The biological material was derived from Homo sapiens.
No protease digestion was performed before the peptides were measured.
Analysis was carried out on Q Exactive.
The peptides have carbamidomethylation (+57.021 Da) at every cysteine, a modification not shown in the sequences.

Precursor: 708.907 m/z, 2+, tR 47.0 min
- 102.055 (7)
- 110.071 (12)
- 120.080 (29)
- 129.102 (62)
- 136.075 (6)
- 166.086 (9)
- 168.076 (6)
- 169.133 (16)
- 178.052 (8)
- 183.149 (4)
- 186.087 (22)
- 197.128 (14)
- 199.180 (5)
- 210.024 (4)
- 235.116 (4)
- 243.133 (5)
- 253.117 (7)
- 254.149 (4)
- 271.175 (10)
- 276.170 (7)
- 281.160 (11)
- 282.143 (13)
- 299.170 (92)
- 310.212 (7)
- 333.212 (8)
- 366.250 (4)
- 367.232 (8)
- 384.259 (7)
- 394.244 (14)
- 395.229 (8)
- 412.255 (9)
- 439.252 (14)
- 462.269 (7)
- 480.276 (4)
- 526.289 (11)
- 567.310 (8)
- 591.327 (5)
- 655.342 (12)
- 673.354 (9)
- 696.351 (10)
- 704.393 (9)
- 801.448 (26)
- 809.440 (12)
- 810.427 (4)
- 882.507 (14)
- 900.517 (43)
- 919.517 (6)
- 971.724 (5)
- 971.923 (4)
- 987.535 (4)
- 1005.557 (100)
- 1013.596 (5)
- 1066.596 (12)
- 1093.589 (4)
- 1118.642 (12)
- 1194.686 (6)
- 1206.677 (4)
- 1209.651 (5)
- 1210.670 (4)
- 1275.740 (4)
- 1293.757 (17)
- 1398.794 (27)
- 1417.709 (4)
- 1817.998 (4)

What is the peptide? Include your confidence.
QGLLPVLESFKVS
Assignment confidence: very strong, 99%
Alternatives: none in contention

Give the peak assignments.
  333.212 y3
  480.276 y4
  567.310 y5
  696.351 y6
  809.440 y7
  1005.557 y9
  1118.642 y10
  186.087 b2
  299.170 b3
  412.255 b4
  462.269 y4-H2O
  168.076 b2-H2O
  281.160 b3-H2O
  282.143 b3-NH3
  394.244 b4-H2O
  395.229 b4-NH3
  919.517 b9-H2O
  1066.596 b10-H2O
  1194.686 b11-H2O
  1293.757 b12-H2O
  271.175 a3
  384.259 a4
  169.133 int PV-CO
  197.128 int PV
  243.133 int LE
  276.170 int FK
  310.212 int LPV
  439.252 int PVLE
  526.289 int PVLES
  673.354 int PVLESF
  102.055 E immonium
  120.080 F immonium

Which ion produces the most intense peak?
Ion: y9. m/z: 1005.557. Corresponds to the last 9 residues (PVLESFKVS), charge 1+.

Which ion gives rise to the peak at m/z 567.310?
It is y5 at m/z 567.310: the last 5 residues (SFKVS), charge 1+.

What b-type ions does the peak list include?
b2, b3 and b4.

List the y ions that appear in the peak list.
y3, y4, y5, y6, y7, y9 and y10.